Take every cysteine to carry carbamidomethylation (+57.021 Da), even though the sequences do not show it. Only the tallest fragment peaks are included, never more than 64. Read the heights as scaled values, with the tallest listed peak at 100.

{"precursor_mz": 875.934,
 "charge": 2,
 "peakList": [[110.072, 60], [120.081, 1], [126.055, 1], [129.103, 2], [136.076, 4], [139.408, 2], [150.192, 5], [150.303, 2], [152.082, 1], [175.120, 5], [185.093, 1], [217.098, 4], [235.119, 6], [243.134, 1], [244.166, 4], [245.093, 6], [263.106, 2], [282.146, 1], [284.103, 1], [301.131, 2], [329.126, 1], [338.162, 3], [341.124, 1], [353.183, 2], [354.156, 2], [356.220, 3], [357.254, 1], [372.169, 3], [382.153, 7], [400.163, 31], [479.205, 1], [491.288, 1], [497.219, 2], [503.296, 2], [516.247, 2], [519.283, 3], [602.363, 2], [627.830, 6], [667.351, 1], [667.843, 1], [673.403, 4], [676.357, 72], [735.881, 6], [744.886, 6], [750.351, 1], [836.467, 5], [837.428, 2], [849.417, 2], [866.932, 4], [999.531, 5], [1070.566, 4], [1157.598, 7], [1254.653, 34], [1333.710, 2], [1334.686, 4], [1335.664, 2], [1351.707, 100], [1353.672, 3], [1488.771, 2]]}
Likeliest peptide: [Acetyl]-GYHPPSAYYAVSQLR - 80%
Neutral mass: 1749.853 Da
What each peak is: imm(H) at 110.072 | imm(Y) at 136.076 | y1 at 175.120 | internal PS at 185.093 | internal HP at 235.119 | b2-H2O at 245.093 | b2 at 263.106 | internal PPS at 282.146 | internal YH at 301.131 | internal PPSA at 353.183 | a3 at 372.169 | b3-H2O at 382.153 | b3 at 400.163 | b4-H2O at 479.205 | b4 at 497.219 | y4 at 503.296 | internal PPSAY at 516.247 | y5 at 602.363 | y11²⁺ at 627.830 | y12-H2O²⁺ at 667.351 | y12-NH3²⁺ at 667.843 | y6 at 673.403 | y12²⁺ at 676.357 | y13-H2O²⁺ at 735.881 | y13²⁺ at 744.886 | y7 at 836.467 | prec-H2O²⁺ at 866.932 | y8 at 999.531 | y9 at 1070.566 | y10 at 1157.598 | y11 at 1254.653 | y12-NH3 at 1334.686 | y12 at 1351.707 | y13 at 1488.771

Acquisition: Material from Homo sapiens was analysed. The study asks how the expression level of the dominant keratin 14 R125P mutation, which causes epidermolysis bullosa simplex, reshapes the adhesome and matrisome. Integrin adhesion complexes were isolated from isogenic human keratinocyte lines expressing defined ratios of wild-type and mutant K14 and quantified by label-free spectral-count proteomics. Conditions of this sample: material: integrin adhesion complexes from keratinocytes; time: 72 h culture; extract: DTBP-crosslinked integrin adhesion complex isolation, in-gel trypsin digestion. enzyme=trypsin. What were the spectra measured on? Q Exactive HF.